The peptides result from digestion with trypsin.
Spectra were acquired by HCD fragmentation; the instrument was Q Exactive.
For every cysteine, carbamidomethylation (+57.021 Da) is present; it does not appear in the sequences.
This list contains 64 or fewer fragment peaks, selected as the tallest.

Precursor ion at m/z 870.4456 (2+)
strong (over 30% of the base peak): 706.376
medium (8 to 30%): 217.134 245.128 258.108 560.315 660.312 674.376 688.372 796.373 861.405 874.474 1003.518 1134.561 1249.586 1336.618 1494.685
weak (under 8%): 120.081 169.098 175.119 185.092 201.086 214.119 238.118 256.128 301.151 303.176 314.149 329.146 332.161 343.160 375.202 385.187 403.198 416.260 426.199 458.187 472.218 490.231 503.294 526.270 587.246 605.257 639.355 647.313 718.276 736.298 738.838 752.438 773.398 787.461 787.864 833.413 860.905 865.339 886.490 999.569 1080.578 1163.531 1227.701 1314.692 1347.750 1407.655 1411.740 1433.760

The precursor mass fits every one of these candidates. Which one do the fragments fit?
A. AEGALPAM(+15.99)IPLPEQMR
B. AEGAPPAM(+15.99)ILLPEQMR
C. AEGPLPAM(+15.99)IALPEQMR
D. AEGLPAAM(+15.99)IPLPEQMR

The answer is B.

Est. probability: 0.99
Interpreted peaks: 175.12 = y1, 201.09 = b2, 258.11 = b3, 301.15 = a4, 329.15 = b4, 426.20 = b5, 526.27 = internal PPAM(+15.99)I, 639.36 = internal PPAM(+15.99)IL, 660.31 = y5, 674.38 = y12-CH4SO(2+), 706.38 = y12(2+), 773.40 = y6, 886.49 = y7, 999.57 = y8, 1080.58 = b11, 1314.69 = y11, 1347.75 = y12-CH4SO, 1411.74 = y12
Probable co-eluting peptide: FPSASDMESVQGSIQR, 2+, precursor 869.90. Ions: 245.13 = b2, 303.18 = y2, 332.16 = b3, 403.20 = b4, 416.26 = y3, 490.23 = b5, 503.29 = y4, 560.32 = y5, 605.26 = b6, 688.37 = y6, 736.30 = b7, 865.34 = b8, 874.47 = y8, 1003.52 = y9, 1134.56 = y10, 1249.59 = y11, 1336.62 = y12, 1407.66 = y13, 1494.69 = y14